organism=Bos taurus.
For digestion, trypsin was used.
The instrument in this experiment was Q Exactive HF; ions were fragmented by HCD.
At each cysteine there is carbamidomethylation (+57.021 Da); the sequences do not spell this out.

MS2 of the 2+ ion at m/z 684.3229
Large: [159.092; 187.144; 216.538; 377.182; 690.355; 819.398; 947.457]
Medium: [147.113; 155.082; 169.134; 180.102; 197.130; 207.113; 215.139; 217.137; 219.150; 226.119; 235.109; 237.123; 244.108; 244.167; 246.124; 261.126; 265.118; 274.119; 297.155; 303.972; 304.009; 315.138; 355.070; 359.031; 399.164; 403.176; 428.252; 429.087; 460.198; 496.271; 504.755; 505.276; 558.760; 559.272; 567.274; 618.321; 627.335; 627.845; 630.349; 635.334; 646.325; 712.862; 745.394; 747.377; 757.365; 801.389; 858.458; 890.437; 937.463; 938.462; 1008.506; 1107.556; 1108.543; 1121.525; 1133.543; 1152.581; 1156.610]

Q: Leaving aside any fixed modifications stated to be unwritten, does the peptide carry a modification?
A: No, there is none to report.

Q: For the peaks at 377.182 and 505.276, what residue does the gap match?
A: Observed difference: 128.094. Matching residue: lysine (K). Residue mass: 128.095.

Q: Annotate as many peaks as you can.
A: 155.082 [internal-PG], 159.092 [immonium W], 207.113 [a(2)], 235.109 [b(2)], 244.108 [internal-WG], 246.124 [internal-SW-CO], 274.119 [internal-SW], 377.182 [y(4)], 403.176 [b(3)-H2O], 460.198 [b(4)-H2O], 505.276 [y(5)], 558.760 [y(11)-NH3 2+], 567.274 [y(11) 2+], 690.355 [y(7)], 801.389 [y(8)-H2O], 819.398 [y(8)], 890.437 [y(9)], 947.457 [y(10)], 1133.543 [y(11)]

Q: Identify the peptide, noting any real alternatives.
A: FSWGAEGQKPGFG (prob. 0.99)

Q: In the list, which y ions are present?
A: y4, y5, y7, y8, y9, y10 and y11.

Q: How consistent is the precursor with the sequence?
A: The m/z calculates to 684.3226, so the error is +0.5 ppm.

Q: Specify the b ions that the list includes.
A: b2.